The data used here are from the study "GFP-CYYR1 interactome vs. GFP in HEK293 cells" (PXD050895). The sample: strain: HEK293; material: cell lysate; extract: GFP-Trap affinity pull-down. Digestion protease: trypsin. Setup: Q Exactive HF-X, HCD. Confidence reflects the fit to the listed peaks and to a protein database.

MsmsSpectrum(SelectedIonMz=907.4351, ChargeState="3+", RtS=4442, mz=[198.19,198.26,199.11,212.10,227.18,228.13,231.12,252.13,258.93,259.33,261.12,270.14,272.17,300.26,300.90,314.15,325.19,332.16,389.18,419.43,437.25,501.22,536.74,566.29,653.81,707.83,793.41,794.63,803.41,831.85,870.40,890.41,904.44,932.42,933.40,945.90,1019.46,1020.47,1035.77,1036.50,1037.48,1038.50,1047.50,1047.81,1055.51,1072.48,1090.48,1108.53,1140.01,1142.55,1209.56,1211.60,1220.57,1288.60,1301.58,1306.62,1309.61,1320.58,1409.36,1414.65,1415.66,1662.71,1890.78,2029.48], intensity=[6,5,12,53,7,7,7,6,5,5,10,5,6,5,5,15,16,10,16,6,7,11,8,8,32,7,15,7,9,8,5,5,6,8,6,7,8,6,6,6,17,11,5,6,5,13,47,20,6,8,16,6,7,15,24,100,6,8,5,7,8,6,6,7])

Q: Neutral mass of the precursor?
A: M = (m/z − 1.00728) × 3 = 2719.283 Da.

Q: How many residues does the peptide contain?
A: Residue count: 25.

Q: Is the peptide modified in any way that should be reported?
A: Yes. Mods: oxidation on M6.

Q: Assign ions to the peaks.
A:
ion	m/z
y3 +YVR	437.25
y4 +E	566.29
y6 +NL	793.41
y8 +ED	1037.48
y9 +A	1108.53
y10 +T	1209.56
y11 +P	1306.62
y11++	653.81
b2 +YP	261.12
b9	932.42
b10 +S	1019.46
b11 +A	1090.48
b13 +PN	1301.58
b14 +L	1414.65
y8-NH3	1020.47
y11-H2O	1288.60
b11-H2O	1072.48
internal-PT	199.11
internal-PN	212.10
internal-NL	228.13
internal-PTA-H2O	252.13
internal-PTA	270.14
internal-PNL	325.19
b14 13C	1415.66

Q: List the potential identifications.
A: {"YPSPPM(+15.99)GSVSAPNLPTAEDNLEYVR": "98%"}